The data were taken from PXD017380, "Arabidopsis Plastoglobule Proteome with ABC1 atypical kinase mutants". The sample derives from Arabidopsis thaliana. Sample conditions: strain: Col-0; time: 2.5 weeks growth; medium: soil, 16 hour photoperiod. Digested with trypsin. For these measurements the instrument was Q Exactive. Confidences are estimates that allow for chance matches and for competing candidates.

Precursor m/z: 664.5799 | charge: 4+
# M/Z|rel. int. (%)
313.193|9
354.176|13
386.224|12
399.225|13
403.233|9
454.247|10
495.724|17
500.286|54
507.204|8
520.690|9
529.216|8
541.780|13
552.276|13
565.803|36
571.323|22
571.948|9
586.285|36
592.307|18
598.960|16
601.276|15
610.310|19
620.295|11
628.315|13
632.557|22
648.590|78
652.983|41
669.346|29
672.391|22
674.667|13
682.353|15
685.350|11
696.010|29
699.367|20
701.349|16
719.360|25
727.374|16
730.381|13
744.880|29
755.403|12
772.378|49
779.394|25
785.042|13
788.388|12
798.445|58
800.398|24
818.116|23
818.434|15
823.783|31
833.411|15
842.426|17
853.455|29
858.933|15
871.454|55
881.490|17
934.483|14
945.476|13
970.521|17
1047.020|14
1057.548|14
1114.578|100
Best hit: KLNDDM[Oxidation]KELDQNIHM[Oxidation]VQAPGAQK, almost certain, 99%
Modified residues: oxidation on M6 and oxidation on M15 | Molecular formula: C110H183N33O39S2 | Theoretical neutral mass: 2654.2792 Da | Explained intensity: 32% | Cleavages seen: 13 of 22 | Observed mass: 2654.290 Da
Matched peaks:
- 354.18: int. QAPG
- 403.23: y4
- 495.72: b8++
- 500.29: y5
- 541.78: y10++
- 552.28: b9++
- 571.32: y6
- 586.29: b5
- 598.96: y16+++
- 601.28: b10-NH3++
- 632.56: y22++++
- 652.98: b16+++
- 682.35: y7-NH3
- 699.37: y7
- 719.36: y13++
- 798.45: y8
- 833.41: y15++
- 881.49: y9-CH4SO
- 945.48: y9